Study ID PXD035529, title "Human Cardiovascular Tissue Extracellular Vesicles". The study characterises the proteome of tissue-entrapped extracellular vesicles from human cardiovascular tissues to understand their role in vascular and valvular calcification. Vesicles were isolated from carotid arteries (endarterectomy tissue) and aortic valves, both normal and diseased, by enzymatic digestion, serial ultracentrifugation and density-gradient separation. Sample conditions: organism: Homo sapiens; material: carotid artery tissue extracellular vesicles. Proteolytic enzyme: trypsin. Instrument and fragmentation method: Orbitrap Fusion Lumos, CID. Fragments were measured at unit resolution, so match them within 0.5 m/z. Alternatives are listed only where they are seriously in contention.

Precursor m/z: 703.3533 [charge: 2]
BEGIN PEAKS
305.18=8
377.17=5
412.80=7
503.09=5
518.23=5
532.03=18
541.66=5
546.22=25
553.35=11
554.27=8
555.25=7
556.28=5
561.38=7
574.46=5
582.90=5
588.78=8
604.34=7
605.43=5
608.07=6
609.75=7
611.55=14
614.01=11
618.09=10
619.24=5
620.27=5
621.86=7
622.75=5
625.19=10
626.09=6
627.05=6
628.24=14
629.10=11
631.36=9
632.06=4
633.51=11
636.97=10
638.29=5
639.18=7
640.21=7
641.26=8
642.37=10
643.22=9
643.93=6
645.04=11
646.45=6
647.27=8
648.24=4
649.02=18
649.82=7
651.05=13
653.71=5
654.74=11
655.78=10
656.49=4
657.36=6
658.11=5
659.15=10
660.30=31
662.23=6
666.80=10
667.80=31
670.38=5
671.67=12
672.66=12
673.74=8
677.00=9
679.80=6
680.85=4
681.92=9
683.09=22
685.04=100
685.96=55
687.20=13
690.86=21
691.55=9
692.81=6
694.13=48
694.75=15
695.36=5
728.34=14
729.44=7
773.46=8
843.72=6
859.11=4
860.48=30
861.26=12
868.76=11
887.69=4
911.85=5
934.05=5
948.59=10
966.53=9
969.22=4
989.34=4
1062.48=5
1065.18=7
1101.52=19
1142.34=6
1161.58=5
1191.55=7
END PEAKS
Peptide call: DDLW[Oxidation]SIQNLGTK [90%]
Modifications: oxidation on W4 | Monoisotopic mass: 1404.6885 Da | Precursor mass error: +2.5 ppm | Backbone bonds with an ion: 5 of 11 | Protein match: Integrin beta-3 (ITGB3, P05106) | Species: Homo sapiens | Residues the ladder does not order: D1-L3, Q7-L9, G10-K12
Peak labels:
* 694.13 = precursor-H2O++
* 660.30 = y6
* 860.48 = y8
* 546.22 = b4
* 1101.52 = b9
* 532.03 = y9++
* 728.34 = b6-H2O
* 642.37 = y6-H2O
* 773.46 = y7
* 305.18 = y3
* 729.44 = b6-H2O isotope
* 518.23 = a4
* 1062.48 = y9